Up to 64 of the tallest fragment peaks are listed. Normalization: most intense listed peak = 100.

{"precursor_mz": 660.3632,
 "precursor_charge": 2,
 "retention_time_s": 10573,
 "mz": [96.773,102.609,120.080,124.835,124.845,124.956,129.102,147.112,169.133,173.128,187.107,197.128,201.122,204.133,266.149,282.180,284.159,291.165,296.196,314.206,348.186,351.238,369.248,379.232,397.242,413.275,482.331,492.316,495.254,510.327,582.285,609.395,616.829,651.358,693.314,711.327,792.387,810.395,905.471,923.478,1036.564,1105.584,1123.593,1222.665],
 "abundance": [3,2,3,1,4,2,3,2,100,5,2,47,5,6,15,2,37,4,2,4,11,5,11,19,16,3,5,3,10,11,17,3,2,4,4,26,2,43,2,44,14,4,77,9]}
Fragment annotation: 147.112 -> y1, 204.133 -> y2, 291.165 -> y3, 348.186 -> y4, 495.254 -> y5, 582.285 -> y6, 711.327 -> y7, 810.395 -> y8, 923.478 -> y9, 1036.564 -> y10, 1123.593 -> y11, 1222.665 -> y12, 197.128 -> b2, 284.159 -> b3, 397.242 -> b4, 510.327 -> b5, 609.395 -> b6, 129.102 -> y1-H2O, 187.107 -> y2-NH3, 693.314 -> y7-H2O, 792.387 -> y8-H2O, 905.471 -> y9-H2O, 1105.584 -> y11-H2O, 266.149 -> b3-H2O, 379.232 -> b4-H2O, 492.316 -> b5-H2O, 169.133 -> a2, 369.248 -> a4, 482.331 -> a5, 651.358 -> parent-H2O++, 173.128 -> internal SI-CO, 201.122 -> internal SI, 296.196 -> internal SIL-H2O, 314.206 -> internal SIL, 413.275 -> internal VSIL, 120.080 -> imm(F)
Peptide call: PVSILVESFGSGK
ID confidence: almost certain
Other candidates: none found
Modified residues: none
Molecular formula: C60H98N14O19
Backbone bonds with an ion: 12 of 12
Order taken from the database: none

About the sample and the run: Conditions of this sample: organism: Synechococcus; treatment: cyanophage infection. The protein sample was treated with trypsin for digestion. Run on Q Exactive, fragmented with HCD.